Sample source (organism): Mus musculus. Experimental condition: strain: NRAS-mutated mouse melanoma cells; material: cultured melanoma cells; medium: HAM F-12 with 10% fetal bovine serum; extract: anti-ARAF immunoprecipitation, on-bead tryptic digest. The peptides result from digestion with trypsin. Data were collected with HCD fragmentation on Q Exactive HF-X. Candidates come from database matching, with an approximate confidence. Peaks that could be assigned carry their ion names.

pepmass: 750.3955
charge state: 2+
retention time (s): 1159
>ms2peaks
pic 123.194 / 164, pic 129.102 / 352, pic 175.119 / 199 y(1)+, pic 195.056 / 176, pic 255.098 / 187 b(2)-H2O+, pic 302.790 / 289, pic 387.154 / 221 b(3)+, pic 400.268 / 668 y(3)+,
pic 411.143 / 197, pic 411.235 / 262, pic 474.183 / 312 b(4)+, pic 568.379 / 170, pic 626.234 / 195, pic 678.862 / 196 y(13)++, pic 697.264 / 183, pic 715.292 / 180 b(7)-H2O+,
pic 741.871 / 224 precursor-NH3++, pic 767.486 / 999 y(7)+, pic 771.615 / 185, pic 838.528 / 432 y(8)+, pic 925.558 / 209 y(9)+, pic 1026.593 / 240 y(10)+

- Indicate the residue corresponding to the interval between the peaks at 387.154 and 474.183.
  The difference is 87.029, which corresponds to serine (S), residue mass 87.032.

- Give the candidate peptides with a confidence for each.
  [Acetyl]-TENSTSAPAAKPKR [high]

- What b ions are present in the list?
  b3 and b4.

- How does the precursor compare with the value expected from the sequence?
  The expected m/z is 750.3943, making the error +1.7 ppm.